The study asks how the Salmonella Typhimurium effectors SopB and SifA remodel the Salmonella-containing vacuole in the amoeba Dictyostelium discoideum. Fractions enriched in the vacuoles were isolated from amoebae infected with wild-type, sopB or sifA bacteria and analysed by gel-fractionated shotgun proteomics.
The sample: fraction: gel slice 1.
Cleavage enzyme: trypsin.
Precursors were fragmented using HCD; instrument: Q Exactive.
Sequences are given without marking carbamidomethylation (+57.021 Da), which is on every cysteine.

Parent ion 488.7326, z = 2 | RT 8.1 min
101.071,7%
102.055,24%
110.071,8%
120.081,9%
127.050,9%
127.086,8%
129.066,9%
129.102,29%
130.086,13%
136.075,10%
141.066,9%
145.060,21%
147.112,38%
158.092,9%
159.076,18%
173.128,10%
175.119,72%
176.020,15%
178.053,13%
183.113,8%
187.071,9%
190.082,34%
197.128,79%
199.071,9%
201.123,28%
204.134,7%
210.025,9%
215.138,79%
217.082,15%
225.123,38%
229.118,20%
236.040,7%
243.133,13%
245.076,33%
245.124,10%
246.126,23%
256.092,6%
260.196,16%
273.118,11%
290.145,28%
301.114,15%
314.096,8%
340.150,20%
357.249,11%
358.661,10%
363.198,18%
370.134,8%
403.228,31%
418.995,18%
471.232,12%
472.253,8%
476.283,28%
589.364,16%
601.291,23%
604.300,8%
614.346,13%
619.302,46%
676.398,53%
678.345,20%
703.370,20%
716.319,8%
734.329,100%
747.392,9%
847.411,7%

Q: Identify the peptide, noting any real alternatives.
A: {"ELDESLDR": "confident, 99%"}

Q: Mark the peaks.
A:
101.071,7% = unknown
102.055,24% = a1
110.071,8% = unknown
120.081,9% = unknown
127.050,9% = unknown
127.086,8% = unknown
129.066,9% = unknown
129.102,29% = unknown
130.086,13% = unknown
136.075,10% = unknown
141.066,9% = unknown
145.060,21% = unknown
147.112,38% = unknown
158.092,9% = y1-NH3
159.076,18% = unknown
173.128,10% = unknown
175.119,72% = y1
176.020,15% = unknown
178.053,13% = unknown
183.113,8% = unknown
187.071,9% = unknown
190.082,34% = unknown
197.128,79% = unknown
199.071,9% = unknown
201.123,28% = unknown
204.134,7% = unknown
210.025,9% = unknown
215.138,79% = a2
217.082,15% = unknown
225.123,38% = b2-H2O
229.118,20% = unknown
236.040,7% = unknown
243.133,13% = b2
245.076,33% = unknown
245.124,10% = unknown
246.126,23% = unknown
256.092,6% = unknown
260.196,16% = unknown
273.118,11% = y2-NH3
290.145,28% = y2
301.114,15% = unknown
314.096,8% = unknown
340.150,20% = b3-H2O
357.249,11% = unknown
358.661,10% = y6-H2O^2
363.198,18% = unknown
370.134,8% = unknown
403.228,31% = y3
418.995,18% = unknown
471.232,12% = unknown
472.253,8% = y4-H2O
476.283,28% = unknown
589.364,16% = unknown
601.291,23% = y5-H2O
604.300,8% = unknown
614.346,13% = unknown
619.302,46% = y5
676.398,53% = unknown
678.345,20% = unknown
703.370,20% = unknown
716.319,8% = y6-H2O
734.329,100% = y6
747.392,9% = unknown
847.411,7% = y7

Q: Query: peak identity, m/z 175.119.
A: The peak at m/z 175.119 is y1: the last residue (R), charge 1+.

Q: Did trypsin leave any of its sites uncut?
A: None.